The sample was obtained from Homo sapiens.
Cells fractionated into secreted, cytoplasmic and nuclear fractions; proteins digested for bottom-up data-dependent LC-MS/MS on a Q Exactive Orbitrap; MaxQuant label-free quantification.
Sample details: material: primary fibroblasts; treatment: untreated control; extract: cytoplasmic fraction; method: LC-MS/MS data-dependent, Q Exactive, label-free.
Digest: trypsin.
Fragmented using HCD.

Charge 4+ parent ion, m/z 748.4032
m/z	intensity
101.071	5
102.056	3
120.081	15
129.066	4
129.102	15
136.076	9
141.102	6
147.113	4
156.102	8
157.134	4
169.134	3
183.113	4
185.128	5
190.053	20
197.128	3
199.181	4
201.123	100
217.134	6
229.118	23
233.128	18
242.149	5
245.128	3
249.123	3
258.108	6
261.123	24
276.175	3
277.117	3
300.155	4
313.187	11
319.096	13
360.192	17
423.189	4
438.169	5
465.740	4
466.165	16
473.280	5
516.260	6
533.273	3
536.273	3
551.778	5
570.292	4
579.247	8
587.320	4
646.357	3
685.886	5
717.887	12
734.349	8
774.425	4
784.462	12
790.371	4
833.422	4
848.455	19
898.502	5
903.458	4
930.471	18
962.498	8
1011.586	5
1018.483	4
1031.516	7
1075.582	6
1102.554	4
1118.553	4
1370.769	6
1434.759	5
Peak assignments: 101.071 Q immonium, 102.056 E immonium, 120.081 F immonium, 129.102 y1-H2O, 136.076 Y immonium, 147.113 y1, 201.123 a2, 229.118 b2, 242.149 internal IAG, 258.108 internal AGE, 300.155 b3, 313.187 internal LQA, 360.192 internal PYV, 423.189 y3, 533.273 internal FKEQ, 536.273 y4, 587.320 internal PYVLN, 646.357 y5-H2O, 685.886 y12-CH4SO²⁺, 717.887 y12²⁺, 774.425 y13²⁺, 784.462 y7-CH4SO, 848.455 y7, 898.502 y8-CH4SO, 962.498 y8, 1011.586 y9-CH4SO, 1018.483 b9, 1075.582 y9, 1370.769 y12-CH4SO, 1434.759 y12
Potential peptides: {"DIAGEFKEQLQALIPYVLNPSKLM[Oxidation]EK": "highly likely"}
Monoisotopic mass: 2989.5834 Da | Mass error: +0.1 ppm | Cleavages seen: 11 of 25 | Protein: Atlastin-3 (ATL3, Q6DD88) | Taxon: Homo sapiens | Stretches of unproven order: D1-I2, G4-Q9, L10-L13, P15-V17, P20-K22, M24-E25